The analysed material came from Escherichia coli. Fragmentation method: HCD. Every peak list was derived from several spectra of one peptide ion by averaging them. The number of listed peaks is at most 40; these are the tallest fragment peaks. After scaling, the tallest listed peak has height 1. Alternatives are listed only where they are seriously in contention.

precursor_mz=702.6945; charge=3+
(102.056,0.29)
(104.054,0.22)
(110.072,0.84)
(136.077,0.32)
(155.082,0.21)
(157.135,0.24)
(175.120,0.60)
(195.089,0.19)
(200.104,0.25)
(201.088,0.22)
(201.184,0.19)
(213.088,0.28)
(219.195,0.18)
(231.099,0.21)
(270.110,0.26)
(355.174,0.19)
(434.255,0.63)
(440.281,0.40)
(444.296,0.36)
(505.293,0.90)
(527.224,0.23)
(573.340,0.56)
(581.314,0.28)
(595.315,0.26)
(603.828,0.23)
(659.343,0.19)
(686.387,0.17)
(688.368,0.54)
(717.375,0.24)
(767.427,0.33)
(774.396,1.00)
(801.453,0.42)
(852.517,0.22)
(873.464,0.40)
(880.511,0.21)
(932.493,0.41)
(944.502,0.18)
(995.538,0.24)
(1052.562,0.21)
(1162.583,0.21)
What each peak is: 175.120 -> y1 +R | 444.296 -> y4 +GLV | 573.340 -> y5 +E | 688.368 -> y6 +D | 801.453 -> y7 +L | 932.493 -> y8 +M | 1162.583 -> y10 +TE | 434.255 -> b1 +[+304.2054]-E | 505.293 -> b2 +A | 717.375 -> b4 +PD | 774.396 -> b5 +G | 873.464 -> b6 +V | 944.502 -> b7 +A | 213.088 -> internal PD | 231.099 -> internal TE | 270.110 -> internal PDG | 102.056 -> imm E | 104.054 -> imm M
ID: [+304.2054]-EAPDGVATEMLDEGLVR
Conf.: 99%
PTMs: an iTRAQ 8-plex tag on the N-terminus; Monoisotopic mass: 2105.0617 Da; Explained intensity: 57%; Protein: Exoribonuclease 2 (rnb, P30850); Protein positions: 173-189; Protein's organism: Escherichia coli; Stretches of unproven order: P3-D4, T8-E9, G14-V16